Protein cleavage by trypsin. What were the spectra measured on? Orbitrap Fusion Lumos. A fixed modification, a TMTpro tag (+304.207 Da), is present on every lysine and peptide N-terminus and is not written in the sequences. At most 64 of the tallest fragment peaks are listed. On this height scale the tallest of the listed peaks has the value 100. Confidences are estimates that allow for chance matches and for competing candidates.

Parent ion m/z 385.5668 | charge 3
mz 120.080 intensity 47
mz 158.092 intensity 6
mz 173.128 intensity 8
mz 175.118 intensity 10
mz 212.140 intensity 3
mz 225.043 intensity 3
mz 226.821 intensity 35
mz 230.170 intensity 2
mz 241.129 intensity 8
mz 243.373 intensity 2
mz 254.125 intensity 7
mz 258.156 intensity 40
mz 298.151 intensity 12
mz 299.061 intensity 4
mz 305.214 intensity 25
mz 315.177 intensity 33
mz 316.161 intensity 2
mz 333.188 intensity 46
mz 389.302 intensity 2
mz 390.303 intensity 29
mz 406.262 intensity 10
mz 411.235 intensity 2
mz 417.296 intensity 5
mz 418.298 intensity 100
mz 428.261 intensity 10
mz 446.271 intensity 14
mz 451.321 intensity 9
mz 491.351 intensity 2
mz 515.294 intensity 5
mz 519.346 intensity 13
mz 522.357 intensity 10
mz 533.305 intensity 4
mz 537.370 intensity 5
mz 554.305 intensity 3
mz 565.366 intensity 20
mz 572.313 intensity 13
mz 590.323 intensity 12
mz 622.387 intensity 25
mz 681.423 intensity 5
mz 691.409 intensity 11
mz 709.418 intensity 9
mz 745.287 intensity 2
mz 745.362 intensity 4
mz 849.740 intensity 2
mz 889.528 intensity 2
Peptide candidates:
#1 LFGSIGTR [secure]
Theoretical neutral mass: 1153.6780 Da
Matched intensity: 76%
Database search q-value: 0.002
Residues whose order the peaks leave open: G6-T7
Peak labels: 120.080 -> F immonium | 158.092 -> y1-NH3 | 175.118 -> y1 | 258.156 -> y2-H2O | 305.214 -> whole tag | 315.177 -> y3-H2O | 316.161 -> y3-NH3 | 333.188 -> y3 | 390.303 -> a1 | 418.298 -> b1 | 428.261 -> y4-H2O | 446.271 -> y4 | 515.294 -> y5-H2O | 533.305 -> y5 | 537.370 -> a2 | 565.366 -> b2 | 572.313 -> y6-H2O | 590.323 -> y6 | 622.387 -> b3 | 681.423 -> a4 | 691.409 -> b4-H2O | 709.418 -> b4